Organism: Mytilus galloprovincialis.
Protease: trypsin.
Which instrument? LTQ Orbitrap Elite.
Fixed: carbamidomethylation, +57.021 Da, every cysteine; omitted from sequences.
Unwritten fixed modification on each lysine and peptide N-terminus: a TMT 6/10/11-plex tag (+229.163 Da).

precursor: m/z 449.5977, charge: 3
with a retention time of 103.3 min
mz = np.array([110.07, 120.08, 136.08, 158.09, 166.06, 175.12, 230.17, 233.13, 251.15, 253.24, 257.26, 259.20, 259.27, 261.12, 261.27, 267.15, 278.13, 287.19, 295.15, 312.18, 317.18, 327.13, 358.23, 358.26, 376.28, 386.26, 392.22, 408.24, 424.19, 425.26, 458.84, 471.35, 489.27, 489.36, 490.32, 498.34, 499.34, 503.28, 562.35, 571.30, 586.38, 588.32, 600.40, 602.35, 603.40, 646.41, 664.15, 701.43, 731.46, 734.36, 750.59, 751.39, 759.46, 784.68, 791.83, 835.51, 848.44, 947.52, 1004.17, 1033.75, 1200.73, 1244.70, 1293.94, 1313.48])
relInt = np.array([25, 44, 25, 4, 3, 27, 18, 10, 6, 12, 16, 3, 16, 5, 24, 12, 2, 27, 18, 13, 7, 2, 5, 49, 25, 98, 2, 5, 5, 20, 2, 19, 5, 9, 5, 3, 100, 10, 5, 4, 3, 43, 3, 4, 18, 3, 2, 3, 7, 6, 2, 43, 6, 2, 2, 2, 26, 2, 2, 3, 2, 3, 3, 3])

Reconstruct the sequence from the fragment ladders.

A neutral mass of 1345.771 Da follows from the precursor at m/z 449.5977 with charge 3+.

y series, C-terminal residue first, counted from water plus a proton (19.018):
y1 175.12: +156.10 = R
y2 312.18: +137.06 = H
y3 425.26: +113.08 = L/I
y4 588.32: +163.06 = Y
y5 751.39: +163.07 = Y
y6 848.44: +97.05 = P
Taking the last y ion from MH+ leaves 498.34 = a gap, perhaps L/I + R, after taking off the terminal +229.16

b series, reading in from the N-terminus, initial value a proton (1.007):
b1 287.19: +286.18 = G with the terminal +229.16
b2 386.26: +99.07 = V
b3 499.34: +113.08 = L/I
b5 759.46: +260.12 = a gap, perhaps L/I + M(+15.99), or P + Y

The spectrum is assigned to GVIPYYLHR, calculated mass 1345.771 Da. The steps do not tell L from I, so the letters chosen there are not shown by the ladders.

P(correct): 0.99
Identified fragments:
110.07 H immonium
136.08 Y immonium
158.09 y_1-NH3
175.12 y_1
230.17 intact tag
233.13 int(PY-CO)
251.15 int(LH)
259.20 a_1
261.12 int(PY)
287.19 b_1
295.15 y_2-NH3
312.18 y_2
327.13 int(YY)
358.26 a_2
386.26 b_2
408.24 y_3-NH3
424.19 int(PYY)
425.26 y_3
471.35 a_3
499.34 b_3
571.30 y_4-NH3
588.32 y_4
731.46 a_5
734.36 y_5-NH3
751.39 y_5
759.46 b_5
848.44 y_6